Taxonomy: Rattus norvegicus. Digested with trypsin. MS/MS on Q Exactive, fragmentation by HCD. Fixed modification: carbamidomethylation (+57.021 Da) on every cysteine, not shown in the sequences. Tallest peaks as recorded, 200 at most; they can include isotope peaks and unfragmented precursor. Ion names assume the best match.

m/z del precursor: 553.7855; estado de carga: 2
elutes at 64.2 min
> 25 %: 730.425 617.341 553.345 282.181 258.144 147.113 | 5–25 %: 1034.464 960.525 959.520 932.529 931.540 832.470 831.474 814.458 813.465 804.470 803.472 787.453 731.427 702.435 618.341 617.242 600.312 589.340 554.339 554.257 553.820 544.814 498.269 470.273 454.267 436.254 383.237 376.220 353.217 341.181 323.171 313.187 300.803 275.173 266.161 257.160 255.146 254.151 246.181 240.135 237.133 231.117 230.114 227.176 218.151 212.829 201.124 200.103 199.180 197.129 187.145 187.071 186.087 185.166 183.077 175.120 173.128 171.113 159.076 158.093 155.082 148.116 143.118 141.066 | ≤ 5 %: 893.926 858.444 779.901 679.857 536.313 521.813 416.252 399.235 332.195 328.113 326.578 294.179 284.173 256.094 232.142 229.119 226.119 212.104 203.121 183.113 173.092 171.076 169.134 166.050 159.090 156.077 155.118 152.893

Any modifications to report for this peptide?
Yes. What should be reported: oxidation on M3.

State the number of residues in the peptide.
A total of 10 residues.

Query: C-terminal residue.
Lysine, symbol K.

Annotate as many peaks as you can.
y(1) +K = 147.113, y(2) +A = 218.151, y(3) +G = 275.173, y(4) +G = 332.195, y(6) +RE = 617.341, y(7) +I = 730.425, b(2) +TQ = 230.114, y(2)-NH3 = 201.124, y(3)-H2O = 257.160, y(3)-NH3 = 258.144, y(6)-NH3 = 600.312, y(8)-CH4SO = 813.465, b(2)-H2O = 212.104, int. GGA = 186.087, int. IRE = 399.235, y(1) isotope = 148.116, y(6) isotope = 618.341, y(7) isotope = 731.427

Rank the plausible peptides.
TQM[+15.9949]IREGGAK
ID confidence: 99%
Not ruled out: -

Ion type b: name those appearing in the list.
b2.

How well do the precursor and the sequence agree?
From the calculated m/z, 553.7848, an error of +1.3 ppm follows.

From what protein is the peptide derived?
Mitochondrial adenyl nucleotide antiporter SLC25A25 (Slc25a25, Q8K3P6), residues 231 to 240.

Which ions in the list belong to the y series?
y1, y2, y3, y4, y6 and y7.